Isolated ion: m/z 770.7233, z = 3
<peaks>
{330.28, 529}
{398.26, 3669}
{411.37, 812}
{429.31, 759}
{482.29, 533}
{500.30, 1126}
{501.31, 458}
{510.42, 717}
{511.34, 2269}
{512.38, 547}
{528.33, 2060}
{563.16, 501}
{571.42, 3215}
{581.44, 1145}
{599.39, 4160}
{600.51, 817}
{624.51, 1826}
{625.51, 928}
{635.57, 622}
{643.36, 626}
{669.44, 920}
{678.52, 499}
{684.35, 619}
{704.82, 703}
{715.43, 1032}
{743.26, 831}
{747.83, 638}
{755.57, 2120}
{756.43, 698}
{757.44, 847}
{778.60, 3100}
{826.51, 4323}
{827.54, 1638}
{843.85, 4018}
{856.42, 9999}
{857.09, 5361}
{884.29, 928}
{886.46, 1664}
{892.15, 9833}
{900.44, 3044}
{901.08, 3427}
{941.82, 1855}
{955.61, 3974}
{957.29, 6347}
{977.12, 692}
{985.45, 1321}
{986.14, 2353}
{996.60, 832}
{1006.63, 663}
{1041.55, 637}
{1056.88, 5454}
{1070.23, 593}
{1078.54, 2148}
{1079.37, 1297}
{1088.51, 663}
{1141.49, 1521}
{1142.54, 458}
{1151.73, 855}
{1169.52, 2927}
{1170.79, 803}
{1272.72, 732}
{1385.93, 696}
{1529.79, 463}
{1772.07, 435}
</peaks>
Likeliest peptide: VVTEVAPTDEQWEAMLLGWK[+8.0142] (confidence 99%)
Chemical formula: C99[13C]6H160N22[15N]2O32S
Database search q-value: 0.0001
Protein's organism: Staphylococcus aureus
Measured neutral mass: 2309.148 Da
Assigned peaks:
- y3, 398.26
- y4, 511.34
- y5, 624.51
- y6, 755.57
- y7, 826.51
- y8, 955.61
- y9, 1141.49
- y10^2, 635.57
- y12^2, 757.44
- y14^2, 856.42
- y15^2, 892.15
- y16^2, 941.82
- y18^2, 1056.88
- b4, 429.31
- b5, 528.33
- b6, 599.39
- b10, 1041.55
- b11, 1169.52
- b13^2, 743.26
- b14^2, 778.60
- b15^2, 843.85
- b16^2, 900.44
- b17^2, 957.29
- b18^2, 985.45
- b19^2, 1078.54
- b5-H2O, 510.42
- b6-H2O, 581.44
- b12-H2O^2, 669.44
- a5, 500.30
- y9^2 or a6, 571.42
- b6+i, 600.51
- y5+i, 625.51
- y6+i, 756.43
- y7+i, 827.54
- y9+i, 1142.54

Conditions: Source organism: Staphylococcus aureus subsp. aureus str. Newman. Sample details: strain: Newman; material: cells; medium: chemically defined medium without methionine; treatment: methionine addition after methionine deprivation; dose: 10 mM methionine. Cleavage enzyme: trypsin. Expect fragment mass errors of up to 0.5 m/z.